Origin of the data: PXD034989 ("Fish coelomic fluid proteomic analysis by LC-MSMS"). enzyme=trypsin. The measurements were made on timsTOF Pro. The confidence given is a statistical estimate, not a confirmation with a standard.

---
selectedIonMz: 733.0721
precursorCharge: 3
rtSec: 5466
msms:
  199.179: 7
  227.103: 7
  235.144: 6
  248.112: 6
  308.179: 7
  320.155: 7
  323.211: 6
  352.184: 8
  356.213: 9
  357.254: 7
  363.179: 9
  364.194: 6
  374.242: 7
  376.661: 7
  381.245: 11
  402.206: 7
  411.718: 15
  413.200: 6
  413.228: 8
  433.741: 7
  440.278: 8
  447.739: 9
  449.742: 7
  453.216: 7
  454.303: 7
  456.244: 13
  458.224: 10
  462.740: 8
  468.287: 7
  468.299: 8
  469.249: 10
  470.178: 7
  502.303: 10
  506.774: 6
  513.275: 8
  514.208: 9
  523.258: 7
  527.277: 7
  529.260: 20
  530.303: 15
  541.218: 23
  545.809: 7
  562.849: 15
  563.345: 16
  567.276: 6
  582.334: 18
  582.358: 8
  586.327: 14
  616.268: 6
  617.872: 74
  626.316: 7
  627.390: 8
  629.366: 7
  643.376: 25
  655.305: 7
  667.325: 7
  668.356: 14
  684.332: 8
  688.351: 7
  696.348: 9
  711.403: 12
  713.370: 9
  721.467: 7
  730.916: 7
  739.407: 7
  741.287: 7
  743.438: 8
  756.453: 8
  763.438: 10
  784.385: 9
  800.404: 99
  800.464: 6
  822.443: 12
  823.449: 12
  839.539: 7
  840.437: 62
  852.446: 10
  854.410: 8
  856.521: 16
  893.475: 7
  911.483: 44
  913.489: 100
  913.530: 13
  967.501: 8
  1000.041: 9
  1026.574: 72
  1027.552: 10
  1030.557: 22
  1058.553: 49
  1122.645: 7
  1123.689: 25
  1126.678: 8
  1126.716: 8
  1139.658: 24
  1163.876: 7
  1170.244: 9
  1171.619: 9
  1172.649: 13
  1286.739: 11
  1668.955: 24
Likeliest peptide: AKDDVPLTAFILISMNHALK
Confidence in the match: very strong
PTMs: none | Calculated mass: 2196.1977 Da | Precursor error: -1.5 ppm | Bond coverage: 12 of 19 | Order not shown by the fragments: A1-V5, H17-K20
Peak labels:
468.287	y4
582.334	y5
713.370	y6
800.404	y7
913.489	y8
1026.574	y9
1139.658	y10
1286.739	y11
1668.955	y15
529.260	b5
626.316	b6
739.407	b7
840.437	b8
911.483	b9
456.244	b9(2+)
1058.553	b10
1171.619	b11
586.327	b11(2+)
696.348	y6-NH3
1122.645	y10-NH3
822.443	b8-H2O
411.718	b8-H2O(2+)
893.475	b9-H2O
447.739	b9-NH3(2+)
711.403	a7
1030.557	a10
374.242	int FIL
458.224	int KDDV
470.178	int SMNH
643.376	int PLTAFI
823.449	b8-H2O isotope